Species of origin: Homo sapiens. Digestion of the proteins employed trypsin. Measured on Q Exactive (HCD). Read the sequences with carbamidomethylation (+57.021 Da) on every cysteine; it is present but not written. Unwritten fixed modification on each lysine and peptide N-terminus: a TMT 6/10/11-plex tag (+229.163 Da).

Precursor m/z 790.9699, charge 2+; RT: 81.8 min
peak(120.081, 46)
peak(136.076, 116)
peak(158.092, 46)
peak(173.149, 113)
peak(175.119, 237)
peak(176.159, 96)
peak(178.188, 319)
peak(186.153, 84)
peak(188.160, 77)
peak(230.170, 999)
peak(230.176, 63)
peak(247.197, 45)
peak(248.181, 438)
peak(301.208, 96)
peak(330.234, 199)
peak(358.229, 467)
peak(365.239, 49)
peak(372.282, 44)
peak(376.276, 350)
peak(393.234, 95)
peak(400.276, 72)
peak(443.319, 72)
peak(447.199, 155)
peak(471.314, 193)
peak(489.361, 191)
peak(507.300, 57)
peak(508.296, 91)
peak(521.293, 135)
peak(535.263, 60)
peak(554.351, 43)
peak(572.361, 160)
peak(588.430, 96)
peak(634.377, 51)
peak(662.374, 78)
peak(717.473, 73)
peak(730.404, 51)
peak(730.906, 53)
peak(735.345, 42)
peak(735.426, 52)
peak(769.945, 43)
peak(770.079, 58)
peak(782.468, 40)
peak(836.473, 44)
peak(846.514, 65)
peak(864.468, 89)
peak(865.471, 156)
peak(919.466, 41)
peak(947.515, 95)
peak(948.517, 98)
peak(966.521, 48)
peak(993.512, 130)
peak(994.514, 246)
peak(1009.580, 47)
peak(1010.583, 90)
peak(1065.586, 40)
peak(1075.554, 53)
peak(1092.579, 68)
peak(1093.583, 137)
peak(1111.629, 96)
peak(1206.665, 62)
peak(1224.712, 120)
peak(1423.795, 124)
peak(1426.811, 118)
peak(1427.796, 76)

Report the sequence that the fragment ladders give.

Precursor: m/z 790.9699; charge: 2+; neutral mass: 1579.925 Da.

y ladder from the C-terminus, baseline water + proton = 19.018:
y1 376.276: +357.258 = K(+229.16)
y2 489.361: +113.085 = L/I
y3 588.430: +99.069 = V
y4 717.473: +129.043 = E
y5 846.514: +129.041 = E
y6 1009.580: +163.066 = Y
The whole peptide (MH+) lies 571.35 above the last y ion, matching perhaps R + W, after taking off the terminal +229.16 (order unknown)

Take a proton (1.007) as the start and read the b series from the N-terminus:
b1 358.229: +357.222 = Q with the terminal +229.16
b2 471.314: +113.085 = L/I
b3 572.361: +101.047 = T
b4 735.426: +163.065 = Y
b5 864.468: +129.042 = E
b6 993.512: +129.044 = E
b7 1092.579: +99.067 = V
Final b -> MH+ less water: 470.34 = perhaps K(+229.16) + L/I (order unknown)

We match the spectrum to QLTYEEVLK, calculated mass 1579.923 Da. Telling L from I takes more than these masses.

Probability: 99%
Matched peaks:
- 230.17: tag ion
- 358.23: b1
- 376.28: y1
- 330.23: a1
- 471.31: b2
- 489.36: y2
- 572.36: b3
- 993.51: b6
- 136.08: imm Y
- 588.43: y3
- 864.47: b5
- 717.47: y4
- 443.32: a2
- 1092.58: b7
- 846.51: y5
- 1075.55: b7-NH3
- 735.43: b4
- 1009.58: y6
- 836.47: a5
- 554.35: b3-H2O